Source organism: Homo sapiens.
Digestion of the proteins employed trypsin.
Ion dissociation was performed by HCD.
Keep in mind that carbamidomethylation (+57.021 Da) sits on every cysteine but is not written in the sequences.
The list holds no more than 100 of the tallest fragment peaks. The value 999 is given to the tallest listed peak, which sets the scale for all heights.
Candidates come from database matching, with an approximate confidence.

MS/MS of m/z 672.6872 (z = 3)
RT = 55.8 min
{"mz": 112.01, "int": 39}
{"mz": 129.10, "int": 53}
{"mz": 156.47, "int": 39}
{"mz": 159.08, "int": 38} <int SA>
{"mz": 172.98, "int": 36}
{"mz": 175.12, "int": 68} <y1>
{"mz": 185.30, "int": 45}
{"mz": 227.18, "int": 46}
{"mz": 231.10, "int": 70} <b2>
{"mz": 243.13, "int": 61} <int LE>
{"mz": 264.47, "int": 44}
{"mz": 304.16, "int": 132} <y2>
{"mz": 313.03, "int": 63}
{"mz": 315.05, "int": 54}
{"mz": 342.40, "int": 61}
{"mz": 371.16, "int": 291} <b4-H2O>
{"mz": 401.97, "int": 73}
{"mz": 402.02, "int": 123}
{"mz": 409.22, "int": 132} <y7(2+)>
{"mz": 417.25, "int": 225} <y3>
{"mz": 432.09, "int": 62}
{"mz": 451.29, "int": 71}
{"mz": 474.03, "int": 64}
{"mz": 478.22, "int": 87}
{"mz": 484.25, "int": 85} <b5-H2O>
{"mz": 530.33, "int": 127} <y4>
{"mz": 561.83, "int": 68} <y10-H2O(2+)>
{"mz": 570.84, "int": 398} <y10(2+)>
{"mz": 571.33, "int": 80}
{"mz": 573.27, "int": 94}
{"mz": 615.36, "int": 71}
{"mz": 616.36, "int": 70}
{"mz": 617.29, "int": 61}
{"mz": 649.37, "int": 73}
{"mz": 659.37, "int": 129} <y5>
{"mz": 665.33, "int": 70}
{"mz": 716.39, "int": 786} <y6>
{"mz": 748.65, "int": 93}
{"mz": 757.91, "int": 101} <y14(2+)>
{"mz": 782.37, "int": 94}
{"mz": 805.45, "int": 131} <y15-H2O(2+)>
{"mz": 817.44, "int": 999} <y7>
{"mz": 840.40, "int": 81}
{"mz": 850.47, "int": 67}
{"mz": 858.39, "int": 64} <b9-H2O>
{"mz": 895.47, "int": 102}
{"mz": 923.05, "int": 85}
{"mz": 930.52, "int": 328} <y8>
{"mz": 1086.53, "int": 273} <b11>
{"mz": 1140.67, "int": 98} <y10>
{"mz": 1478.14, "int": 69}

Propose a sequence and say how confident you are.
ETSALEASSPLLTGQ[+0.9840]ILER [secure]